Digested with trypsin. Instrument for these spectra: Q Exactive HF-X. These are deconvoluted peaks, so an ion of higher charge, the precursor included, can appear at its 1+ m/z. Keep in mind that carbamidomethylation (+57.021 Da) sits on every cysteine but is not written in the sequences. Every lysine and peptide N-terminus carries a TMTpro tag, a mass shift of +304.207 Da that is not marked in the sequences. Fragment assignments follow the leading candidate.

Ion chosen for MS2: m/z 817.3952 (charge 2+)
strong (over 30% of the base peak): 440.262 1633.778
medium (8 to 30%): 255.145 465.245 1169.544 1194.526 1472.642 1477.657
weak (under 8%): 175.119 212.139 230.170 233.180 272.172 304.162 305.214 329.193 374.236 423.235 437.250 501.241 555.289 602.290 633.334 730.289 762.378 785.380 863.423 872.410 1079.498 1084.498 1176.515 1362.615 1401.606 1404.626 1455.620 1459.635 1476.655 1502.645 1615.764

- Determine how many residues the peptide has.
  Number of residues: 12.

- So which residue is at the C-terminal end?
  R, that is, arginine.

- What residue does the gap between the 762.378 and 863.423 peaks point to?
  Gap of 101.045 observed, consistent with residue mass 101.048 for threonine (T).

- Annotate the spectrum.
  175.119 -> y1, 272.172 -> y2, 440.262 -> y4, 555.289 -> y5, 872.410 -> y8, 1169.544 -> y11, 465.245 -> b1, 633.334 -> b3, 762.378 -> b4, 863.423 -> b5, 1079.498 -> b7, 1194.526 -> b8, 1362.615 -> b10, 255.145 -> y2-17, 423.235 -> y4-17, 1176.515 -> b8-18, 437.250 -> a1, 1633.778 -> prec, 305.214 -> tag ion

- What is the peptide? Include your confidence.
  CPAETSEDPAPR, probability 0.99

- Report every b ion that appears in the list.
  b1, b3, b4, b5, b7, b8 and b10.

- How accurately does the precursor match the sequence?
  The deviation from the calculated m/z of 817.3942 is +1.2 ppm.

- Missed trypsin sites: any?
  No.